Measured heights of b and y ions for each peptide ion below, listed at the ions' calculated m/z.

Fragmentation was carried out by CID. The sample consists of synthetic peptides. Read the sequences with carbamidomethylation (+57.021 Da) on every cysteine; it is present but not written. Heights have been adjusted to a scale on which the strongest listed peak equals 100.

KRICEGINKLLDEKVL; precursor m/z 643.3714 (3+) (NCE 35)
231.170=6 = y2
279.663=1 = b4²⁺
285.203=4 = b2
302.171=1 = y5²⁺
344.184=3 = b5²⁺
359.265=5 = y3
398.287=3 = b3
415.255=3 = y7²⁺
429.237=9 = b7²⁺
479.303=3 = y8²⁺
486.258=8 = b8²⁺
488.308=22 = y4
536.324=4 = y9²⁺
550.306=17 = b9²⁺
558.318=5 = b4
603.335=6 = y5
606.848=31 = b10²⁺
621.377=13 = y11²⁺
663.390=9 = b11²⁺
687.361=6 = b5
716.419=8 = y6
720.903=100 = b12²⁺
744.382=2 = b6
785.424=34 = b13²⁺
822.455=1 = y14²⁺
829.503=11 = y7
849.472=85 = b14²⁺
857.466=11 = b7
900.506=5 = y15²⁺
957.598=4 = y8
971.509=4 = b8
1071.641=2 = y9
1099.604=2 = b9
1184.725=1 = y10
1212.688=1 = b10
1325.772=1 = b11

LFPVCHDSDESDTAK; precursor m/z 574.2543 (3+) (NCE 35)
218.150=1 = y2
261.132=7 = y5²⁺
261.160=7 = b2
319.198=1 = y3
358.213=1 = b3
377.689=1 = b6²⁺
383.167=1 = y7²⁺
434.225=1 = y4
435.202=1 = b7²⁺
457.281=1 = b4
478.718=1 = b8²⁺
484.196=1 = y9²⁺
521.257=1 = y5
536.232=2 = b9²⁺
552.726=9 = y10²⁺
600.753=1 = b10²⁺
617.312=1 = b5
632.741=1 = y11²⁺
644.269=1 = b11²⁺
650.299=1 = y6
682.275=1 = y12²⁺
701.783=1 = b12²⁺
730.802=100 = y13²⁺
754.370=1 = b6
765.326=1 = y7
787.825=1 = b14²⁺
804.336=1 = y14²⁺
852.358=1 = y8
869.397=1 = b7
956.429=1 = b8
967.385=1 = y9
1104.444=1 = y10
1264.475=1 = y11

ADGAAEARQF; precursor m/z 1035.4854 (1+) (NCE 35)
450.246=1 = y3
515.210=1 = b6
521.283=12 = y4
586.247=1 = b7
650.326=1 = y5
721.363=1 = y6
742.348=5 = b8
792.400=1 = y7
849.421=100 = y8
870.406=3 = b9
964.448=1 = y9

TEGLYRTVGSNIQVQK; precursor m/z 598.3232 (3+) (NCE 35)
231.098=8 = b2
275.171=1 = y2
288.119=2 = b3
308.195=1 = y5²⁺
360.687=1 = b6²⁺
365.216=1 = y6²⁺
374.240=1 = y3
401.203=2 = b4
408.732=1 = y7²⁺
411.211=1 = b7²⁺
437.243=2 = y8²⁺
460.745=5 = b8²⁺
486.777=1 = y9²⁺
489.256=1 = b9²⁺
502.298=3 = y4
537.301=1 = y10²⁺
564.266=1 = b5
589.794=5 = b11²⁺
615.352=4 = y11²⁺
615.382=4 = y5
646.336=3 = b12²⁺
696.883=20 = y12²⁺
710.365=3 = b13²⁺
720.367=1 = b6
729.425=2 = y6
753.425=6 = y13²⁺
759.899=2 = b14²⁺
781.936=100 = y14²⁺
816.457=2 = y7
821.415=1 = b7
823.928=2 = b15²⁺
846.457=2 = y15²⁺
873.479=10 = y8
920.484=2 = b8
972.547=1 = y9
977.505=1 = b9
1064.537=1 = b10
1073.595=1 = y10
1178.580=1 = b11
1291.664=1 = b12
1419.723=1 = b13
1518.791=1 = b14

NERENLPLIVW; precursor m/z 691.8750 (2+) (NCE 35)
205.097=3 = y1
244.093=1 = b2
304.166=16 = y2
322.143=1 = b5²⁺
378.685=1 = b6²⁺
400.194=1 = b3
417.250=1 = y3
427.212=1 = b7²⁺
483.754=5 = b8²⁺
529.237=1 = b4
530.334=1 = y4
540.296=41 = b9²⁺
570.332=1 = y9²⁺
589.830=100 = b10²⁺
627.386=23 = y5
643.279=1 = b5
740.471=1 = y6
756.363=27 = b6
853.416=1 = b7
854.513=1 = y7
966.500=7 = b8
983.556=1 = y8
1079.584=34 = b9
1139.657=1 = y9
1178.653=9 = b10
1268.700=1 = y10

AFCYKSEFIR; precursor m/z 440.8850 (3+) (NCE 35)
175.119=1 = y1
218.139=1 = y3²⁺
219.113=8 = b2
288.203=1 = y2
326.177=1 = y5²⁺
335.655=1 = b5²⁺
379.143=4 = b3
379.171=4 = b6²⁺
390.224=1 = y6²⁺
435.271=3 = y3
471.756=15 = y7²⁺
551.771=100 = y8²⁺
564.314=1 = y4
573.768=1 = b9²⁺
625.305=6 = y9²⁺
651.346=2 = y5
670.302=1 = b5
757.334=1 = b6
779.441=1 = y6
886.376=1 = b7
1033.445=1 = b8

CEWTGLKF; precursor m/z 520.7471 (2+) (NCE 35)
166.086=71 = y1
283.171=16 = y5²⁺
290.081=29 = b2
294.181=55 = y2
376.211=9 = y6²⁺
407.265=25 = y3
438.208=100 = b7²⁺
464.287=59 = y4
476.160=54 = b3
565.334=50 = y5
577.208=18 = b4
634.229=10 = b5
747.313=79 = b6
751.414=98 = y6
875.408=65 = b7
880.456=5 = y7

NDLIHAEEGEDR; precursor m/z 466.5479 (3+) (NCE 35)
145.577=1 = y2²⁺
175.119=3 = y1
210.098=1 = y3²⁺
230.077=20 = b2
238.609=3 = y4²⁺
290.146=8 = y2
297.156=1 = b5²⁺
303.130=2 = y5²⁺
332.674=1 = b6²⁺
343.161=21 = b3
367.651=1 = y6²⁺
397.196=5 = b7²⁺
403.170=6 = y7²⁺
419.188=3 = y3
476.210=15 = y4
490.228=1 = b9²⁺
528.241=73 = y9²⁺
554.749=2 = b10²⁺
584.783=100 = y10²⁺
593.304=2 = b5
605.253=11 = y5
612.262=1 = b11²⁺
642.297=39 = y11²⁺
664.341=1 = b6
734.295=3 = y6
793.384=1 = b7
805.332=4 = y7
922.427=1 = b8
942.391=1 = y8
979.448=1 = b9
1055.475=1 = y9

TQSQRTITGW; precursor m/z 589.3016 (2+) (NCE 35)
205.097=30 = y1
230.114=27 = b2
262.119=36 = y2
301.156=1 = b5²⁺
317.146=4 = b3
351.680=1 = b6²⁺
363.166=46 = y3
367.203=1 = y6²⁺
408.222=1 = b7²⁺
445.204=5 = b4
458.746=5 = b8²⁺
474.749=2 = y8²⁺
476.250=5 = y4
487.257=15 = b9²⁺
538.778=4 = y9²⁺
577.298=8 = y5
601.305=14 = b5
702.353=9 = b6
733.399=15 = y6
815.437=100 = b7
861.458=11 = y7
916.485=58 = b8
948.490=79 = y8
973.506=24 = b9
1076.548=1 = y9

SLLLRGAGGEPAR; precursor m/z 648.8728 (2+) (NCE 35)
201.123=5 = b2
246.156=1 = y2
293.651=1 = y6²⁺
314.207=8 = b3
329.169=2 = y7²⁺
343.209=51 = y3
356.229=9 = b7²⁺
413.251=2 = b9²⁺
427.292=9 = b4
435.731=5 = y9²⁺
472.251=3 = y4
492.273=4 = y10²⁺
526.298=4 = b11²⁺
529.273=6 = y5
548.815=6 = y11²⁺
561.817=6 = b12²⁺
583.393=16 = b5
586.294=15 = y6
605.357=20 = y12²⁺
640.414=60 = b6
657.331=4 = y7
711.451=5 = b7
714.353=43 = y8
768.473=4 = b8
825.494=7 = b9
870.454=1 = y9
954.537=100 = b10
983.538=1 = y10
1051.589=1 = b11
1096.622=1 = y11
1122.627=18 = b12

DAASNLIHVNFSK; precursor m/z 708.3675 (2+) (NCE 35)
234.145=9 = y2
258.108=6 = b3
345.140=3 = b4
366.195=1 = y6²⁺
381.213=9 = y3
459.183=3 = b5
461.243=1 = b9²⁺
479.279=2 = y8²⁺
495.256=42 = y4
518.265=1 = b10²⁺
536.301=9 = y9²⁺
572.267=31 = b6
579.817=20 = y10²⁺
594.325=39 = y5
615.336=37 = y11²⁺
635.315=2 = b12²⁺
650.854=31 = y12²⁺
685.352=15 = b7
731.383=100 = y6
822.410=30 = b8
844.468=71 = y7
921.479=33 = b9
957.552=20 = y8
1035.522=14 = b10
1071.595=13 = y9
1158.627=14 = y10
1182.590=16 = b11
1229.664=2 = y11
1269.622=8 = b12
1300.701=1 = y12

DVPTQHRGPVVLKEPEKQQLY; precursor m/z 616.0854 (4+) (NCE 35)
182.081=6 = y1
215.103=19 = b2
295.165=10 = y2
312.155=2 = b3
330.170=1 = b9³⁺
339.664=3 = b6²⁺
340.192=2 = y5²⁺
363.193=6 = b10³⁺
388.208=1 = y9³⁺
396.216=1 = b11³⁺
404.714=1 = y6²⁺
413.203=1 = b4
417.714=4 = b7²⁺
423.224=4 = y3
433.910=1 = b12³⁺
446.225=5 = b8²⁺
453.240=45 = y7²⁺
476.609=4 = b13³⁺
494.752=2 = b9²⁺
517.761=100 = y8²⁺
519.623=8 = b14³⁺
541.262=13 = b5
551.282=22 = y4
551.974=20 = b15³⁺
581.809=7 = y9²⁺
593.820=13 = b11²⁺
594.988=25 = b16³⁺
595.340=25 = y15³⁺
637.686=4 = b17³⁺
638.351=7 = y10²⁺
650.362=28 = b12²⁺
678.321=23 = b6
679.377=14 = y5
680.373=45 = b18³⁺
687.885=4 = y11²⁺
714.410=45 = b13²⁺
723.059=62 = b19³⁺
737.419=3 = y12²⁺
778.931=29 = b14²⁺
782.769=3 = y20³⁺
785.946=7 = y13²⁺
808.420=4 = y6
814.456=23 = y14²⁺
827.457=1 = b15²⁺
834.422=4 = b7
891.443=3 = b8
891.979=3 = b16²⁺
892.507=2 = y15²⁺
905.473=55 = y7
956.026=1 = b17²⁺
961.036=2 = y16²⁺
988.496=1 = b9
1025.066=1 = y17²⁺
1034.515=18 = y8
1075.589=1 = y18²⁺
1087.564=1 = b10
1124.116=1 = y19²⁺
1140.627=1 = b20²⁺
1162.610=3 = y9
1186.633=1 = b11
1275.694=1 = y10
1299.717=1 = b12
1374.763=1 = y11
1473.831=1 = y12
1570.884=1 = y13